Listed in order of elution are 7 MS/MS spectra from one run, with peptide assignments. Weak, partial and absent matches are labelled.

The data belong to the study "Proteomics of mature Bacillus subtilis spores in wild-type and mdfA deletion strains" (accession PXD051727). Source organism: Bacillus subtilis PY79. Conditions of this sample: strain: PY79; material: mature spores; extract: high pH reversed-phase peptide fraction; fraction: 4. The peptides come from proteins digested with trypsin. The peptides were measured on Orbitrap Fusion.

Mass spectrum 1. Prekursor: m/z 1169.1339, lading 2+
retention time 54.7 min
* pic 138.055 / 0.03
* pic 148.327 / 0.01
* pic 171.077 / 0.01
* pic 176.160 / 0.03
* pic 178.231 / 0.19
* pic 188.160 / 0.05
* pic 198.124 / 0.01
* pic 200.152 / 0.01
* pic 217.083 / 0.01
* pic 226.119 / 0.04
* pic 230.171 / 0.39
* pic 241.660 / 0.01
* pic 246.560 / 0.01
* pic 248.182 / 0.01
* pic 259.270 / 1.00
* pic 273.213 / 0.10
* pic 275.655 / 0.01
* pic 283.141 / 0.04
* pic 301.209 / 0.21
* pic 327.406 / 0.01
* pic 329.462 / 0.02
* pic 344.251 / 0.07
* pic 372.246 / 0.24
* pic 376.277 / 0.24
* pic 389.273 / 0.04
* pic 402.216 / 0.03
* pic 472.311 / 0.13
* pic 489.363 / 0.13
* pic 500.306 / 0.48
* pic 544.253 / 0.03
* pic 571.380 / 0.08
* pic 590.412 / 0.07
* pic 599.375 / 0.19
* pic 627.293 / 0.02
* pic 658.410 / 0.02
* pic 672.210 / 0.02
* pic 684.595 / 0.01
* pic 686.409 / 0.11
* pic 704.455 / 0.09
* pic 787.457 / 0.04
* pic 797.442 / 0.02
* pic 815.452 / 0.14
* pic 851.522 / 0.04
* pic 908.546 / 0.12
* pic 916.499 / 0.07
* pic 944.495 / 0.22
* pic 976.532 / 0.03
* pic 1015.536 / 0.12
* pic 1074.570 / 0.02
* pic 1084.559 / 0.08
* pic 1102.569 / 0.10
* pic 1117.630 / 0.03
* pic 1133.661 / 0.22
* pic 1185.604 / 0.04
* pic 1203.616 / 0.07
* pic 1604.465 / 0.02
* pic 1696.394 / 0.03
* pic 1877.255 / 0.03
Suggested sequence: [TMT6plex]-AAQVSEEASTPQGFNTLK[TMT6plex] via the M+1 peak, confident, 99%
Explained intensity: 71%
Precursor neutral mass: 2336.253 Da (M+1 peak)
Residues the ladder does not order: P11-Q12
Peak identities: 198.124 [int PQ-CO] | 217.083 [int SE] | 226.119 [int PQ] | 230.171 [intact tag] | 273.213 [a1] | 283.141 [int PQG] | 301.209 [b1] | 344.251 [a2] | 372.246 [b2] | 376.277 [y1] | 472.311 [a3] | 489.363 [y2] | 500.306 [b3] | 544.253 [int PQGFN] | 571.380 [a4] | 590.412 [y3] | 599.375 [b4] | 658.410 [a5] | 686.409 [b5] | 704.455 [y4] | 787.457 [a6] | 797.442 [b6-H2O] | 815.452 [b6] | 851.522 [y5] | 908.546 [y6] | 916.499 [a7] | 944.495 [b7] | 1015.536 [b8] | 1074.570 [a9] | 1084.559 [b9-H2O] | 1102.569 [b9] | 1133.661 [y8] | 1185.604 [b10-H2O] | 1203.616 [b10]

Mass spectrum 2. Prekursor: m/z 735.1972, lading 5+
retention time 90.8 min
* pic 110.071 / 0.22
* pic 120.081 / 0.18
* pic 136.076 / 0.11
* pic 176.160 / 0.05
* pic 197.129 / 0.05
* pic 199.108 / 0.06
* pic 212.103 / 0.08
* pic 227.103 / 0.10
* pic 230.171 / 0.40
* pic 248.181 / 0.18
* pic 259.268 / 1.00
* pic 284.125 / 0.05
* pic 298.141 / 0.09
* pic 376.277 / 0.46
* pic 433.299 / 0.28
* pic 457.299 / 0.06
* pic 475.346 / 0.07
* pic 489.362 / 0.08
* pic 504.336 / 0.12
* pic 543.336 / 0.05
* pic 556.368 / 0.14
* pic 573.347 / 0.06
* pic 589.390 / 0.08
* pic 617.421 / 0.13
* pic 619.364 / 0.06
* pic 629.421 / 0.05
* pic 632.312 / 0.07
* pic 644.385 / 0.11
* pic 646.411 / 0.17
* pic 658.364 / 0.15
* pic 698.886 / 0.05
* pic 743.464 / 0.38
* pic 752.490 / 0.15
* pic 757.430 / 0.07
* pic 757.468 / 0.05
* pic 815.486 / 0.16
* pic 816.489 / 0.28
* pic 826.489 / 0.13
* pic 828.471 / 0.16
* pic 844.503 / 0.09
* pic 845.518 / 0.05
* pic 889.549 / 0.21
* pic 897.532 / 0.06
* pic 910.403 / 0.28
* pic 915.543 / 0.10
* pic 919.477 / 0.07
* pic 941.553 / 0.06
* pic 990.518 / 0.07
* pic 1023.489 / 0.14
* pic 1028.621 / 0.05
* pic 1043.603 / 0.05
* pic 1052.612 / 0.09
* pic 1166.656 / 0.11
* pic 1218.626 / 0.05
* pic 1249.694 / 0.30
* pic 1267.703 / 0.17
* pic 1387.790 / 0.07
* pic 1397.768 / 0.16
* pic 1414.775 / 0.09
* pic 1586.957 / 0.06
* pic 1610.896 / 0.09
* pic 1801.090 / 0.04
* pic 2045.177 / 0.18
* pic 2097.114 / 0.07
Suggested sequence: [TMT6plex]-QVVPVHYNTFPVIEQDPEAFADSLPGGVGK[TMT6plex] via the M+3 peak, probable, 90%
Explained intensity: 44%
Precursor neutral mass: 3670.950 Da (M+3 peak)
Residues the ladder does not order: Q1-V2, P4-V5, P11-V12, I13-L24, G27-V28
Peak identities: 110.071 [immonium H] | 120.081 [immonium F] | 136.076 [immonium Y] | 212.103 [int PGG] | 230.171 [intact tag] | 298.141 [int PEA] | 376.277 [y1] | 433.299 [y2] | 457.299 [b2] | 556.368 [b3] | 589.390 [y4] | 646.411 [y5] | 698.886 [b10-H2O^2+] | 743.464 [y6] | 752.490 [b5] | 889.549 [b6] | 1052.612 [b7] | 1166.656 [b8] | 1249.694 [b9-H2O] | 1267.703 [b9] | 1414.775 [b10] | 1610.896 [b12]

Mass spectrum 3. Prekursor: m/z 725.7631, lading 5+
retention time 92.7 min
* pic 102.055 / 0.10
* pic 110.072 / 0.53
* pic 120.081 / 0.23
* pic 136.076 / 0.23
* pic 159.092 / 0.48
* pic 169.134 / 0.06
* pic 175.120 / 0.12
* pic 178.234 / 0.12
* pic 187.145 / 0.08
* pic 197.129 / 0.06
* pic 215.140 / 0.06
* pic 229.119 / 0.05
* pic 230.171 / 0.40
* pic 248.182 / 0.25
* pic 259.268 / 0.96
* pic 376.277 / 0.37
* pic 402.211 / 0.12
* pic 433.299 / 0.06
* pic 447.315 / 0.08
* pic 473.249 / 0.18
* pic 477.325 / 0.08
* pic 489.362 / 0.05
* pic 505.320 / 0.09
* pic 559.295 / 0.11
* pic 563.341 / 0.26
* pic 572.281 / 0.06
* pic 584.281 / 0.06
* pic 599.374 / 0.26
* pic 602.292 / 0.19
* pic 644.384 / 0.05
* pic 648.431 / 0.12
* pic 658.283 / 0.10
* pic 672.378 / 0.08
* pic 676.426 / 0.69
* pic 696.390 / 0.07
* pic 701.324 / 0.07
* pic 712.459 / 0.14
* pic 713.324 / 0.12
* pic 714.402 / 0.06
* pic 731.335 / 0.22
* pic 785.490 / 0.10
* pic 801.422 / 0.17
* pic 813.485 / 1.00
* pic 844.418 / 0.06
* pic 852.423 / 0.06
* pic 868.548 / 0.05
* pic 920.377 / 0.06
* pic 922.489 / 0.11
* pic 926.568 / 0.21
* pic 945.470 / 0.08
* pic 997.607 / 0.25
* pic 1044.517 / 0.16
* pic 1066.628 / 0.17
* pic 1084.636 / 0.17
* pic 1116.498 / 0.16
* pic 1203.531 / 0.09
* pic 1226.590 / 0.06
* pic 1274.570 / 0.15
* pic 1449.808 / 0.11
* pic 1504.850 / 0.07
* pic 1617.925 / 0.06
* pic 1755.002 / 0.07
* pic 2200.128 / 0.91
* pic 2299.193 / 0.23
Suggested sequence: [TMT6plex]-YLGIHIASPVFDGAREEDVWETLEEAGM[Oxidation]SR via the M+2 peak, likely, 80%; [TMT6plex]-YLGIHIASPVFDGAREEDVW[Oxidation]ETLEEAGMSR via the M+2 peak, unlikely, 10%
The fragments leave the site open.
Precursor neutral mass: 3623.779 Da (M+2 peak)
Peak identities, assuming the first: 102.055 [immonium E] | 110.072 [immonium H] | 120.081 [immonium F] | 136.076 [immonium Y] | 159.092 [immonium W] | 169.134 [int PV-CO] | 175.120 [y1] | 187.145 [int TL-CO] | 197.129 [int PV] | 215.140 [int TL] | 230.171 [intact tag] | 402.211 [y4-CH4SO] | 473.249 [y5-CH4SO] | 563.341 [b3] | 602.292 [y6-CH4SO] | 648.431 [a4] | 676.426 [b4] | 731.335 [y7-CH4SO] | 785.490 [a5] | 813.485 [b5] | 844.418 [y8-CH4SO] | 926.568 [b6] | 945.470 [y9-CH4SO] | 997.607 [b7] | 1066.628 [b8-H2O] | 1084.636 [b8] | 2200.128 [b18] | 2299.193 [b19]

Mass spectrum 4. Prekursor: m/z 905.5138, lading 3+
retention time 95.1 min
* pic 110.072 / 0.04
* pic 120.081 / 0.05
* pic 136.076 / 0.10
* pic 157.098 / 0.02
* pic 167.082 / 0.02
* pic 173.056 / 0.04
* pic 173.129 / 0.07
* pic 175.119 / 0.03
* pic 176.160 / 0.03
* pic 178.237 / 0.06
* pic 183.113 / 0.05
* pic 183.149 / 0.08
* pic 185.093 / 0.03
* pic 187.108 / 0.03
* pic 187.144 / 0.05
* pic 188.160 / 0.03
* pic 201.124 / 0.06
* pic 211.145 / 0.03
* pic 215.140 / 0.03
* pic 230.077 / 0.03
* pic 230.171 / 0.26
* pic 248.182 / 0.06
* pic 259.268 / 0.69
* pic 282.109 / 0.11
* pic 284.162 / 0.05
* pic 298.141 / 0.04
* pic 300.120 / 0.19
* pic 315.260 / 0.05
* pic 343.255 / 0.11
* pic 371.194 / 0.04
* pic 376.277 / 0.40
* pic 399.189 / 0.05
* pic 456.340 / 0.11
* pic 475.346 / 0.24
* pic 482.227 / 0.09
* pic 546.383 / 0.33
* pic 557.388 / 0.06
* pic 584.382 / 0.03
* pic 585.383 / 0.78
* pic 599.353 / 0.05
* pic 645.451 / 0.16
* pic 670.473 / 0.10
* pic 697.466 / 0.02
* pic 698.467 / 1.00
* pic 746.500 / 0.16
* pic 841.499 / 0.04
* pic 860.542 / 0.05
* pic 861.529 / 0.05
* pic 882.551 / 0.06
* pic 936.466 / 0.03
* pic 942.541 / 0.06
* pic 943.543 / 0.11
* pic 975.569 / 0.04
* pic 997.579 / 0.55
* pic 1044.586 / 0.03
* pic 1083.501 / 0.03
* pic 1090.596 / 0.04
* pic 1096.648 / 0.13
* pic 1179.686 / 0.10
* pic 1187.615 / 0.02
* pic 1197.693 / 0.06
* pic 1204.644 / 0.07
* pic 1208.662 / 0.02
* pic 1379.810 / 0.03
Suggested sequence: [TMT6plex]-LLEIPSDVTVTLNDNN[Deamidated]TVAVK[TMT6plex], possible, 50%; [TMT6plex]-LLEIPSDVTVTLNDN[Deamidated]NTVAVK[TMT6plex], possible, 45%
The fragments leave the site open.
Precursor neutral mass: 2713.520 Da
Peak identities, assuming the first: 157.098 [int PS-CO] | 167.082 [int PS-H2O] | 173.129 [int VT-CO] | 183.113 [int VT-H2O] | 183.149 [int IP-CO] | 185.093 [int PS] | 187.144 [int TL-CO] | 201.124 [int VT] | 211.145 [int IP] | 215.140 [int TL] | 230.077 [int ND] | 230.171 [intact tag] | 282.109 [int PSD-H2O] | 300.120 [int PSD] | 315.260 [a1] | 343.255 [b1] | 376.277 [y1] | 399.189 [int PSDV] | 456.340 [b2] | 475.346 [y2] | 546.383 [y3] | 557.388 [a3] | 585.383 [b3] | 645.451 [y4] | 670.473 [a4] | 698.467 [b4] | 746.500 [y5] | 861.529 [y6] | 882.551 [b6] | 975.569 [y7] | 997.579 [b7] | 1090.596 [y8] | 1096.648 [b8] | 1179.686 [b9-H2O] | 1187.615 [y9-NH3] | 1197.693 [b9] | 1204.644 [y9] | 1379.810 [b11-H2O]

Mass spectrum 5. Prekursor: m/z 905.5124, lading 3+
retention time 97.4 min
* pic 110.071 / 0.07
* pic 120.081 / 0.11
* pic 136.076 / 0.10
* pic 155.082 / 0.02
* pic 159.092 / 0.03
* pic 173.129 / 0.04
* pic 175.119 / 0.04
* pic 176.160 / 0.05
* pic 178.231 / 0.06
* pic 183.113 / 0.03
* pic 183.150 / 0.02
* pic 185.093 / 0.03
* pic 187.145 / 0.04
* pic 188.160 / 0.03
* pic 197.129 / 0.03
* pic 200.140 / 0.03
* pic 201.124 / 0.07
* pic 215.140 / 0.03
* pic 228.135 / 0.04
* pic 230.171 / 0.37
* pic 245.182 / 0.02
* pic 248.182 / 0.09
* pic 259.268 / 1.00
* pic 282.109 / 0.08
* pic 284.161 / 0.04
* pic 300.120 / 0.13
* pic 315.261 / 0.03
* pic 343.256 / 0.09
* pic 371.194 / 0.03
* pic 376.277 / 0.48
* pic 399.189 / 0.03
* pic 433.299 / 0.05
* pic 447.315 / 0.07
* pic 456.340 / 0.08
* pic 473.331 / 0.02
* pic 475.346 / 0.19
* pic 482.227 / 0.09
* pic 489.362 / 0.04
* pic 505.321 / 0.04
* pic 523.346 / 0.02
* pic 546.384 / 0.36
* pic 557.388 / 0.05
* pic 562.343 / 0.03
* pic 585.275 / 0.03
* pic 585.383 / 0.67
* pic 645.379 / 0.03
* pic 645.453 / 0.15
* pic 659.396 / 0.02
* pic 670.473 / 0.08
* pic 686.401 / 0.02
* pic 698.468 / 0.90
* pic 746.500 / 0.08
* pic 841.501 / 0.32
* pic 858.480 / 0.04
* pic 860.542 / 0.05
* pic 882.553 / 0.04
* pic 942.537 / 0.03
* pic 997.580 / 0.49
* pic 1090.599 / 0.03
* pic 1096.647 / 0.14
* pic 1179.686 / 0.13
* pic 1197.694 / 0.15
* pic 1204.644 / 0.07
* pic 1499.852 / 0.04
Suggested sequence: [TMT6plex]-LLEIPSDVTVTLNDN[Deamidated]NTVAVK[TMT6plex], probable, 90%; [TMT6plex]-LLEIPSDVTVTLN[Deamidated]DNNTVAVK[TMT6plex], unlikely, 5%
The fragments leave the site open.
Mass error: -0.1 ppm
Explained intensity: 67%
Precursor neutral mass: 2713.515 Da
Residues the ladder does not order: P5-S6, V10-L12, D14-N15
Peak identities, assuming the first: 173.129 [int VT-CO] | 183.113 [int VT-H2O] | 185.093 [int PS] | 187.145 [int TL-CO] | 197.129 [int TL-H2O] | 200.140 [int LN-CO] | 201.124 [int VT] | 215.140 [int TL] | 228.135 [int LN] | 230.171 [intact tag] | 282.109 [int PSD-H2O] | 300.120 [int PSD] | 315.261 [a1] | 343.256 [b1] | 376.277 [y1] | 399.189 [int PSDV] | 456.340 [b2] | 475.346 [y2] | 546.384 [y3] | 557.388 [a3] | 585.383 [b3] | 645.453 [y4] | 670.473 [a4] | 698.468 [b4] | 746.500 [y5] | 860.542 [y6] | 882.553 [b6] | 997.580 [b7] | 1090.599 [y8] | 1096.647 [b8] | 1179.686 [b9-H2O] | 1197.694 [b9] | 1204.644 [y9]

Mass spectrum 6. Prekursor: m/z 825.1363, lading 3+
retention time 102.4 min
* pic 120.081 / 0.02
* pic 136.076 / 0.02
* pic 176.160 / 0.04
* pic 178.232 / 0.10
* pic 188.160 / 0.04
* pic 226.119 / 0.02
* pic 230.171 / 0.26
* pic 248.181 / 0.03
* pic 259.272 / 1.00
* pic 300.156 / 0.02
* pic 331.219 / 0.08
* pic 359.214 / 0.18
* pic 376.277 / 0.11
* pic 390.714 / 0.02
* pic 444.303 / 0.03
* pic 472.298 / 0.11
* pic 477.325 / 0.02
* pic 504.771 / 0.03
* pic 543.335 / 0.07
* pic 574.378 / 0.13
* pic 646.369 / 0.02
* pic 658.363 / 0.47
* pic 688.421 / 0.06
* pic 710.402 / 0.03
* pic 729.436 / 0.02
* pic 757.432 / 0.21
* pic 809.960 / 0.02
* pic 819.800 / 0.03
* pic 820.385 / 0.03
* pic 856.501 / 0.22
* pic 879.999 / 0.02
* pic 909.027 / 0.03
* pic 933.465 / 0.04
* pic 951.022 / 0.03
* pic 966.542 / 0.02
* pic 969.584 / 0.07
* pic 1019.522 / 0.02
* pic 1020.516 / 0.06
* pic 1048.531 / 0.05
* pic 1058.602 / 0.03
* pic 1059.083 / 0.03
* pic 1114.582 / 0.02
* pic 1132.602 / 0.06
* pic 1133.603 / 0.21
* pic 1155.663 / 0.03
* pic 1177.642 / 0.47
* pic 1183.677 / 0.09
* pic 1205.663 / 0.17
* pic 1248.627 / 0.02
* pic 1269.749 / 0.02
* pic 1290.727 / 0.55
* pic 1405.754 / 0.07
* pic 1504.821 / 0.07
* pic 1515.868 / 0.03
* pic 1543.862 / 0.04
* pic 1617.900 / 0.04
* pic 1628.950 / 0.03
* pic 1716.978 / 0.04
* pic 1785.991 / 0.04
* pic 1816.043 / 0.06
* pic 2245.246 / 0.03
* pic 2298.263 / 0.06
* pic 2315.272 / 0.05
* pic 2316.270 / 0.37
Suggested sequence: [TMT6plex]-ELADVVLVDIPQLENPTK[TMT6plex] and a sodium ion in place of a proton (+21.982 Da), position not fixed by the fragments, probable, 90%
Precursor neutral mass: 2472.387 Da
Peak identities: 230.171 [intact tag] | 300.156 [int LAD] | 331.219 [a1] | 359.214 [b1] | 376.277 [y1] | 444.303 [a2] | 472.298 [b2] | 477.325 [y2] | 543.335 [b3] | 574.378 [y3] | 658.363 [b4] | 688.421 [y4] | 729.436 [a5] | 757.432 [b5] | 856.501 [b6] | 969.584 [b7] | 1058.602 [y7] | 1155.663 [y8] | 1205.663 [b9] | 1405.754 [y10] | 1504.821 [y11] | 1515.868 [a12] | 1543.862 [b12] | 1617.900 [y12] | 1716.978 [y13] | 1785.991 [b14] | 1816.043 [y14]

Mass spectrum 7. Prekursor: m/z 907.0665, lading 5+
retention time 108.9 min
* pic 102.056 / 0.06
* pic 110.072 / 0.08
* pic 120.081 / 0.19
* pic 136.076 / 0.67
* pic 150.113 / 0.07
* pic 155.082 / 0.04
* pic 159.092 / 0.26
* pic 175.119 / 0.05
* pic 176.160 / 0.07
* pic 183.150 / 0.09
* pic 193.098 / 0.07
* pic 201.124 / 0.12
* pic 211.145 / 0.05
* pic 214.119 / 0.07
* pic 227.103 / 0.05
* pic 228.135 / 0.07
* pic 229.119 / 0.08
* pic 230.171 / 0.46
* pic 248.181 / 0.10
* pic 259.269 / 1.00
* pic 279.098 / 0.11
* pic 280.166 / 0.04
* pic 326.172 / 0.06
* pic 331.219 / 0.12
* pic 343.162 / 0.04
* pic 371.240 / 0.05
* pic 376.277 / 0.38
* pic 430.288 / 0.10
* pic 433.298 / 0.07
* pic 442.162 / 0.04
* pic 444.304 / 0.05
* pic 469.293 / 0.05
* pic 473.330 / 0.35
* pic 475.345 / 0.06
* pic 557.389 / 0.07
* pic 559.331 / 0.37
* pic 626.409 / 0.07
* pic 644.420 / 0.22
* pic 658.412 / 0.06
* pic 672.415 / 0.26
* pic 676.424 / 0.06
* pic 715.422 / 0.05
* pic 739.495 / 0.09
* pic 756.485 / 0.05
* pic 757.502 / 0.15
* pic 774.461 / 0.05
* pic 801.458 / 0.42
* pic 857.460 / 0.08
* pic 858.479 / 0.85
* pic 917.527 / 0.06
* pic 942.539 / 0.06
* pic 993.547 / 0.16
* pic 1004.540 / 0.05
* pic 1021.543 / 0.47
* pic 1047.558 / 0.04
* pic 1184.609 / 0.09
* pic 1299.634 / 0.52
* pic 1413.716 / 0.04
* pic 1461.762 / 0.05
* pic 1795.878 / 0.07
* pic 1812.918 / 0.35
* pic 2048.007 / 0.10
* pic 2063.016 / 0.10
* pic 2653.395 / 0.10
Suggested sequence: [TMT6plex]-TILSLPLDENDEGNPETAVTAENLAYM[Oxidation]IYTSGTTGQPK[TMT6plex] via the M+3 peak, likely, 70%; [TMT6plex]-TILSLPLDEN[Deamidated]DEGNPETAVTAENLAYM[Oxidation]IYTSGTTGQPK[TMT6plex] via the M+2 peak, unlikely, 5%; [TMT6plex]-TILSLPLDENDEGNPETAVTAEN[Deamidated]LAYM[Oxidation]IYTSGTTGQPK[TMT6plex] via the M+2 peak, unlikely, 5%; [TMT6plex]-TILSLPLDENDEGN[Deamidated]PETAVTAENLAYM[Oxidation]IYTSGTTGQPK[TMT6plex] via the M+2 peak, unlikely, 5%
The 1 Da shift has two readings: isotope or deamidation.
Precursor neutral mass: 4530.296 Da (M+3 peak)
Peak identities, assuming the first: 102.056 [immonium E] | 136.076 [immonium Y] | 230.171 [intact tag] | 326.172 [int PLD] | 331.219 [b1] | 376.277 [y1] | 444.304 [b2] | 473.330 [y2] | 557.389 [b3] | 626.409 [b4-H2O] | 644.420 [b4] | 658.412 [y4] | 739.495 [b5-H2O] | 757.502 [b5] | 917.527 [y7]